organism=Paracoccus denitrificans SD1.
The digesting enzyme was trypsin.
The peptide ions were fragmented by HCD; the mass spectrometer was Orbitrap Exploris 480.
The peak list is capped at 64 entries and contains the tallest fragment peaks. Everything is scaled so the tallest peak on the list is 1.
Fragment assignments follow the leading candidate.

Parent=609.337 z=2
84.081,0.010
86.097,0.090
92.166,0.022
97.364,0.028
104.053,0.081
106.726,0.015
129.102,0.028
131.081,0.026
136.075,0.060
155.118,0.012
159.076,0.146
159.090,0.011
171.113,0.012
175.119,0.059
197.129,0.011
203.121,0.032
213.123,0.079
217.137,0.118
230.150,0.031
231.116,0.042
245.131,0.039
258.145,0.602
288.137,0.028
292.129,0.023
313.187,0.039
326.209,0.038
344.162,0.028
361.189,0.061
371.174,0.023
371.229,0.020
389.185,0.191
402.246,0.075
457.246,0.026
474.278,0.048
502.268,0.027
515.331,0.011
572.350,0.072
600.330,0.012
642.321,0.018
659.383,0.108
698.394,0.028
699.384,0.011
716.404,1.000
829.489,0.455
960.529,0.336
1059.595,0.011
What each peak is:
175.119: y1 +R
402.246: y4 +GGL
515.331: y5 +I
572.350: y6 +G
659.383: y7 +S
716.404: y8 +G
829.489: y9 +I
960.529: y10 +M
1059.595: y11 +V
159.076: b2 +TG
258.145: b3 +V
389.185: b4 +M
502.268: b5 +I
698.394: y8-H2O
699.384: y8-NH3
371.174: b4-H2O
131.081: a2
230.150: a3
361.189: a4
600.330: precursor-H2O++
171.113: int. IG
203.121: int. VM-CO
217.137: int. MI-CO
231.116: int. VM
245.131: int. MI
288.137: int. GVM
86.097: imm. L/I
104.053: imm. M
First choice: TGVMIGSGIGGLR (confident, 99%)
Molecular formula: C51H92N16O16S
Matched intensity: 88%
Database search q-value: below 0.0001
Source protein: 3-oxoacyl-[acyl-carrier-protein] synthase 2 (Pden_2904, A1B644)
Species: Paracoccus denitrificans
Neutral mass: 1216.659 Da
Residues the ladder does not order: T1-G2, G10-L12